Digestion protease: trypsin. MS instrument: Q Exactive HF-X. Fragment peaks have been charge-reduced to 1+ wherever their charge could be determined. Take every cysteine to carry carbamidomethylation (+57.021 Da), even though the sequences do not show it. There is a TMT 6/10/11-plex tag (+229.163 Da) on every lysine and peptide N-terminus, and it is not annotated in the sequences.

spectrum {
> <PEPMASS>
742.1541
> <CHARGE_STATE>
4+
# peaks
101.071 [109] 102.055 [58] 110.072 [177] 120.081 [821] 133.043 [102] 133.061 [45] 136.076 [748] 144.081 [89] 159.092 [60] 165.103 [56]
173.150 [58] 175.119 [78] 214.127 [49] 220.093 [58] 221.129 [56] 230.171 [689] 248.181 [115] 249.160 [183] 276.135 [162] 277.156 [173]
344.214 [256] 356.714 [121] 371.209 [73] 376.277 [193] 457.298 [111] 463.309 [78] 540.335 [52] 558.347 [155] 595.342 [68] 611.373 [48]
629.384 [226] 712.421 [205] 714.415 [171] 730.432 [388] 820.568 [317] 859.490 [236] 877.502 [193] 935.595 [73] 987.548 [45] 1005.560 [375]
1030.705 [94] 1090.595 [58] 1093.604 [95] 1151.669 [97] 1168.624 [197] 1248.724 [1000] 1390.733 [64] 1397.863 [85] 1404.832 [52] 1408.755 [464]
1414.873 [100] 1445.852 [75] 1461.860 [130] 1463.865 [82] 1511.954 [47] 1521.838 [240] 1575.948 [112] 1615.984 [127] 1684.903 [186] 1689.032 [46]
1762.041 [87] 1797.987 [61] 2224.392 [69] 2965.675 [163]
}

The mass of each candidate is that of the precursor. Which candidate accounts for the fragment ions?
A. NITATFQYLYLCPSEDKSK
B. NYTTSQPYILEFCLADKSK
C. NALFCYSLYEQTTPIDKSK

A, which is NITATFQYLYLCPSEDKSK. Ion matches (b and y): 18 for A, 5 for B and 5 for C.

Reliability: 0.99
Annotation: 101.071 [Imm-Q], 102.055 [Imm-E], 120.081 [Imm-F], 133.043 [Imm-C(cam)], 136.076 [Imm-Y], 230.171 [tag ion], 249.160 [internal YL-CO], 276.135 [internal FQ], 277.156 [internal YL], 344.214 [b1], 376.277 [y1], 457.298 [b2], 463.309 [y2], 540.335 [b3-H2O], 558.347 [b3], 611.373 [b4-H2O], 629.384 [b4], 712.421 [b5-H2O], 730.432 [b5], 820.568 [y3], 859.490 [b6-H2O], 877.502 [b6], 935.595 [y4], 987.548 [b7-H2O], 1005.560 [b7], 1151.669 [y6], 1168.624 [b8], 1248.724 [y7], 1390.733 [y8-H2O], 1408.755 [y8], 1521.838 [y9], 1684.903 [y10], 1797.987 [y11]